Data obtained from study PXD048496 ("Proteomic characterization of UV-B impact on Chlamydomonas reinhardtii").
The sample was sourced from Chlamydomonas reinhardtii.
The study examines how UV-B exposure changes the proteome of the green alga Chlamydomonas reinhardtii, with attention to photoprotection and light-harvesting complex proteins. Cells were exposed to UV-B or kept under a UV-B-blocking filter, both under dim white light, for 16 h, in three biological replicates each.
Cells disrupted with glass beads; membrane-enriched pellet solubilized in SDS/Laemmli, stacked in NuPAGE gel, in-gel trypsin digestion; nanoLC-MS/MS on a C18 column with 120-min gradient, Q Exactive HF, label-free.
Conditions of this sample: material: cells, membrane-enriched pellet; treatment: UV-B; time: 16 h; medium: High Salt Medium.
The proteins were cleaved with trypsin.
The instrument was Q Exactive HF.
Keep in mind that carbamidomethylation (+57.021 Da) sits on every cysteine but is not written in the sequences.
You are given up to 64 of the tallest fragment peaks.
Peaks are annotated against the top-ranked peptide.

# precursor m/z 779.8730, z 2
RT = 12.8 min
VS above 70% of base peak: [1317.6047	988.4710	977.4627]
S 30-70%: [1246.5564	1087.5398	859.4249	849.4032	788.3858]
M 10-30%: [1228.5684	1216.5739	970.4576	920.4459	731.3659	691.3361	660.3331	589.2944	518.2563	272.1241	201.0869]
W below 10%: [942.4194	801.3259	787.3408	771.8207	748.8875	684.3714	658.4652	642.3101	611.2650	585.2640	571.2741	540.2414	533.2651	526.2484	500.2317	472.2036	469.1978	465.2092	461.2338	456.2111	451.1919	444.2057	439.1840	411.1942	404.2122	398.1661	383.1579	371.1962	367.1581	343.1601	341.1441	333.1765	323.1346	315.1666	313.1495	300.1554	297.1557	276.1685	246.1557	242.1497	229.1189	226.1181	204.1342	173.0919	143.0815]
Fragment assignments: 204.1342 y2, 333.1765 y3, 404.2122 y4, 461.2338 y5, 518.2563 y6, 589.2944 y7, 660.3331 y8, 731.3659 y9, 788.3858 y10, 859.4249 y11, 988.4710 y12, 1087.5398 y13, 1216.5739 y14, 201.0869 b2, 272.1241 b3, 343.1601 b4, 472.2036 b5, 571.2741 b6, 970.4576 b11, 315.1666 y3-H2O, 444.2057 y5-NH3, 642.3101 y8-H2O, 173.0919 a2, 143.0815 int(AA), 229.1189 int(EV), 300.1554 int(AEV)
Interpretation: AEAAEVEAGAAAGGAEGK
Probability correct: 99%
Theoretical neutral mass: 1557.7271 Da
Bonds covered: 15 of 17
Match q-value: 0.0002
Protein match: tRNA (adenine(58)-N(1))-methyltransferase (CHLRE_05g244236v5, A0A2K3DSA0)
Organism: Chlamydomonas reinhardtii
Neutral mass: 1557.731 Da
Order taken from the database: A1-E2, G17-K18